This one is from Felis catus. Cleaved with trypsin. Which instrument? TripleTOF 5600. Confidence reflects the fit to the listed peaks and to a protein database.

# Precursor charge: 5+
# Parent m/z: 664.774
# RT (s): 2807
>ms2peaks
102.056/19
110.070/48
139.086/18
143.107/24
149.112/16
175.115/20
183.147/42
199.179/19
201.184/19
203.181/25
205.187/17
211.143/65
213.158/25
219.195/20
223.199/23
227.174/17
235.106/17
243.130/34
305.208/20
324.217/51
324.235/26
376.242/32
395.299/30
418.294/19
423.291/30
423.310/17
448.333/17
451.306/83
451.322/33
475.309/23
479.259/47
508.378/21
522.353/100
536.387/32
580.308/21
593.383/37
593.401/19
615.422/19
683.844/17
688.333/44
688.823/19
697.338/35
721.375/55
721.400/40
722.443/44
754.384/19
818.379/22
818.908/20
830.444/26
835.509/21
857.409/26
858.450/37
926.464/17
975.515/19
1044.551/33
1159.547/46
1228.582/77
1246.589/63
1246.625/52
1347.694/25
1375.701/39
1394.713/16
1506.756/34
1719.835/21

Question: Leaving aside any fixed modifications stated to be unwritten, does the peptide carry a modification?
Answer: Yes, the peptide has an iTRAQ 8-plex tag on the N-terminus and an iTRAQ 8-plex tag on K25.

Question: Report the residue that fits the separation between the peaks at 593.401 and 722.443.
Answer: That is a gap of 129.042, so it matches glutamate (E) (residue mass 129.043).

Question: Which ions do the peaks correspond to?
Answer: 451.32 = y1 +K[+304.2054]; 522.35 = y2 +A; 593.40 = y3 +A; 722.44 = y4 +E; 835.51 = y5 +I; 475.31 = b2 +[+304.2054]-AV; 721.38 = b4 +MD; 858.45 = b5 +H; 479.26 = b6²⁺ +V; 1044.55 = b7 +S; 1246.59 = b9 +DS; 697.34 = b10²⁺ +F; 1506.76 = b11 +L; 1228.58 = b9-H2O; 688.33 = b10-H2O²⁺; 830.44 = a5; 110.07 = immonium H

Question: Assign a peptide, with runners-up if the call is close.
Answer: [+304.2054]-AVMDHVSDSFLETNVPLLVLIEAAK[+304.2054] 0.99